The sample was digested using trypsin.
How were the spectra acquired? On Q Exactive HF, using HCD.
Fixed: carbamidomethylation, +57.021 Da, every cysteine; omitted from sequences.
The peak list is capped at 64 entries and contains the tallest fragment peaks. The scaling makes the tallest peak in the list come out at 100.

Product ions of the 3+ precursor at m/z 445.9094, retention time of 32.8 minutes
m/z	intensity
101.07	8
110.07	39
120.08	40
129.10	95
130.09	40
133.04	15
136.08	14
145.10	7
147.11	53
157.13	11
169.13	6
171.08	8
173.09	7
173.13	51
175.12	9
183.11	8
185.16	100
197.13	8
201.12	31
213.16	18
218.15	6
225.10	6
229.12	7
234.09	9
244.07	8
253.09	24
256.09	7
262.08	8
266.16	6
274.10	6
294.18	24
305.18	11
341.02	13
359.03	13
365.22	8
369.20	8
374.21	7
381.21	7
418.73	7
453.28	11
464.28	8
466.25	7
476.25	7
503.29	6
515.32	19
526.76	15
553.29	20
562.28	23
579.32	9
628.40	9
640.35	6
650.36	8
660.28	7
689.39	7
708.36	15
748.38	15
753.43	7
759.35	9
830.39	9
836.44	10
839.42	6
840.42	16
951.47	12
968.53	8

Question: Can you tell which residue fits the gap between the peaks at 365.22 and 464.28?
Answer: With a residue mass of 99.07, valine (V) matches the gap of 99.06.

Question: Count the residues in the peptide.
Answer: A total of 12 residues.

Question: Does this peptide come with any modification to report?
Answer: None.

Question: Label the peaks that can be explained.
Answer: 147.11: y(1), 294.18: y(2), 365.22: y(3), 183.11: y(3)(2+), 464.28: y(4), 579.32: y(5), 708.36: y(6), 836.44: y(7), 418.73: y(7)(2+), 951.47: y(8), 476.25: y(8)(2+), 526.76: y(9)(2+), 562.28: y(10)(2+), 213.16: b(2), 129.10: y(1)-18, 130.09: y(1)-17, 185.16: a(2), 145.10: AT-28 internal, 173.09: AT internal, 120.08: F immonium

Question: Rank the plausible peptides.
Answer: VIATDKEDVAFK
Confidence: 99%

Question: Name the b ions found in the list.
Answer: b2.

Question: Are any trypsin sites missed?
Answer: It contains 1, located after K6.